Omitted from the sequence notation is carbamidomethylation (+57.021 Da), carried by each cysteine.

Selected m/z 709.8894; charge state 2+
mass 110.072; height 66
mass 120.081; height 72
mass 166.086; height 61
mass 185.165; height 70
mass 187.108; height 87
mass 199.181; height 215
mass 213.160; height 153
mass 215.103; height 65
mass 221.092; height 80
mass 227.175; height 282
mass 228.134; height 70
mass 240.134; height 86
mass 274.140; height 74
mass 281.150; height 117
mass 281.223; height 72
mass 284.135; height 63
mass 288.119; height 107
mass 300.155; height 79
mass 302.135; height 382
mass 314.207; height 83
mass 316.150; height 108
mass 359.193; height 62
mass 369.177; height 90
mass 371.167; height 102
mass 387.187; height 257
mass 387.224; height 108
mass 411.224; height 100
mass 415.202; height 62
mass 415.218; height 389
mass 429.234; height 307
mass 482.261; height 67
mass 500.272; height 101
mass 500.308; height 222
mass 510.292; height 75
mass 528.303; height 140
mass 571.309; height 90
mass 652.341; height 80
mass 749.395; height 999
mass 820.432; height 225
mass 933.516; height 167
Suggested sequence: VSAEVLAPPAISHQ (0.50) or VSAEVLAPPALSHQ (0.50)
I/L variants: identical fragment masses.
Labelled peaks, assuming the first: y7+ at 749.395, b4+ at 387.187, y8+ at 820.432, y9+ at 933.516, internal-SAE at 288.119, y3+ at 371.167, b4-H2O+ at 369.177, b2+ at 187.108, b3-H2O+ at 240.134, y6+ at 652.341, internal-AEV at 300.155, imm. H at 110.072, y2+ at 284.135, a4+ at 359.193

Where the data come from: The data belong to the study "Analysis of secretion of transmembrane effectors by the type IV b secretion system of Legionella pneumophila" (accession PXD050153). Sample source (organism): Legionella pneumophila. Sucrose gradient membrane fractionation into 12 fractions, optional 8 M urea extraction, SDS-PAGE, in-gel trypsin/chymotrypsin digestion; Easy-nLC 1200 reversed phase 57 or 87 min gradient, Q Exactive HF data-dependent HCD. Enzymatic digestion was performed using trypsin. Acquired with HCD fragmentation.